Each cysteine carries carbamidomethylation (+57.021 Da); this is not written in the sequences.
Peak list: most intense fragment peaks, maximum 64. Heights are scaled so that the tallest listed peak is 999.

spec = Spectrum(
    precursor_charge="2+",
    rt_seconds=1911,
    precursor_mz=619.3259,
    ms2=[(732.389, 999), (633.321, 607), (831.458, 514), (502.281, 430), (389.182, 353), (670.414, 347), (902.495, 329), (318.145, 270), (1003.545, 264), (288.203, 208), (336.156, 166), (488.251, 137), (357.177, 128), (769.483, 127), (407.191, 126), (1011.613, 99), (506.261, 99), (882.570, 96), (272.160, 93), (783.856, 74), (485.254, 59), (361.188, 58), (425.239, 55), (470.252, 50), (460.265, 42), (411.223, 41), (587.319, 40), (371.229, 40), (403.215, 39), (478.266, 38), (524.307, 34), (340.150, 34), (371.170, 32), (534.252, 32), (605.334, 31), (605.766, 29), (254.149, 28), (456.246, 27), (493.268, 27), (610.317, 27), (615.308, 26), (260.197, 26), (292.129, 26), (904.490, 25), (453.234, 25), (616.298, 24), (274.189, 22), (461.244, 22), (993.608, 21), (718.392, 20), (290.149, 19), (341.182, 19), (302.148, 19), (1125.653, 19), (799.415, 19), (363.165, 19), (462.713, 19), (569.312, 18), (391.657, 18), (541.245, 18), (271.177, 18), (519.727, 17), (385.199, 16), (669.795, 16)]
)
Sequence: SFTAVVMPMRV, firm, 99%
Elemental formula: C55H92N14O14S2 | Precursor mass error: +1.1 ppm | Explained intensity: 71% | Cleavages seen: 7 of 10 | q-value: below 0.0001 | Source protein: Beta sliding clamp (dnaN, Q1DFQ6) | Taxon: Myxococcus xanthus | Neutral mass: 1236.637 Da
Annotated peaks:
274.189 → y2
502.281 → y4
633.321 → y5
732.389 → y6
831.458 → y7
902.495 → y8
1003.545 → y9
336.156 → b3
407.191 → b4
506.261 → b5
605.334 → b6
485.254 → y4-NH3
616.298 → y5-NH3
493.268 → y9-H2O++
318.145 → b3-H2O
389.182 → b4-H2O
488.251 → b5-H2O
587.319 → b6-H2O
478.266 → a5
610.317 → prec-H2O++
254.149 → internal TAV-H2O
272.160 → internal TAV
371.229 → internal TAVV
385.199 → internal PMR
Apparently also in the isolation window: LNELVPLAELK [z=2] - y2 260.197, b3 357.177, y6 670.414, y7 769.483, y8 882.570, y9 1011.613, y10 1125.653

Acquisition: The sample was obtained from Myxococcus xanthus DK 1622. Sample details: strain: DK1622 background; material: cells. Cleavage enzyme: trypsin. Fragmentation: HCD; instrument: Orbitrap Exploris 480.